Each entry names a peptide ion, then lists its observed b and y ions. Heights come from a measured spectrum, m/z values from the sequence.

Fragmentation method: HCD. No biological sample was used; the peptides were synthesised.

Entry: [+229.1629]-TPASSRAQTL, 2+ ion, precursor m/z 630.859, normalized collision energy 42
[132.1019]=5 = y1
[233.1496]=13 = y2
[331.2179]=86 = b1
[415.2401]=14 = b6^2+
[450.7587]=2 = b7^2+
[499.3078]=17 = b3
[514.7880]=7 = b8^2+
[565.3118]=10 = b9^2+
[586.3398]=19 = b4
[673.3718]=11 = b5
[675.3784]=7 = y6
[762.4105]=9 = y7
[833.4476]=8 = y8
[930.5003]=100 = y9

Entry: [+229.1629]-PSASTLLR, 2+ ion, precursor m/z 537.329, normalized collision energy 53
[175.1190]=100 = y1
[288.2030]=11 = y2
[401.2871]=5 = y3
[414.2550]=23 = b2
[485.2921]=25 = b3
[502.3347]=2 = y4
[572.3242]=31 = b4
[589.3668]=1 = y5
[660.4039]=2 = y6
[673.3718]=12 = b5
[747.4359]=2 = y7

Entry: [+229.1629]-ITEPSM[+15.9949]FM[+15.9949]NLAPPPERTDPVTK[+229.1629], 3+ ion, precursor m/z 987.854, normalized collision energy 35
[343.2543]=34 = b1
[376.2757]=17 = y1
[444.3019]=16 = b2
[477.3234]=13 = y2
[523.3138]=7 = y7^2+
[573.3445]=54 = b3
[576.3918]=1 = y3
[636.3615]=3 = y9^2+
[670.3973]=3 = b4
[673.4446]=100 = y4
[684.8879]=7 = y10^2+
[733.4142]=57 = y11^2+
[757.4293]=10 = b5
[768.9328]=12 = y12^2+
[788.4716]=4 = y5
[825.4749]=3 = y13^2+
[882.4963]=5 = y14^2+
[889.5192]=4 = y6
[904.4647]=9 = b6
[956.0140]=3 = y15^2+
[1029.5482]=1 = y16^2+
[1045.6204]=3 = y7
[1051.5332]=5 = b7
[1145.0582]=3 = b18^2+
[1195.1083]=2 = y19^2+
[1198.5686]=1 = b8
[1271.7157]=4 = y9
[1368.7684]=18 = y10
[1425.6956]=1 = b10
[1465.8212]=34 = y11
[1496.7327]=2 = b11
[1536.8583]=7 = y12

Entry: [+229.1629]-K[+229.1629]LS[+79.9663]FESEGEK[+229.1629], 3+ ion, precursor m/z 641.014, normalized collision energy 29
[294.2177]=38 = b1^2+
[350.7597]=58 = b2^2+
[376.2757]=100 = y1
[434.2589]=22 = b3^2+
[505.3183]=16 = y2
[562.3398]=92 = y3
[572.3144]=94 = b5^2+
[615.8304]=17 = b6^2+
[680.3517]=28 = b7^2+
[691.3824]=40 = y4
[700.5121]=8 = b2
[773.3837]=10 = b9^2+
[778.4144]=90 = y5
[907.4570]=22 = y6
[1054.5254]=35 = y7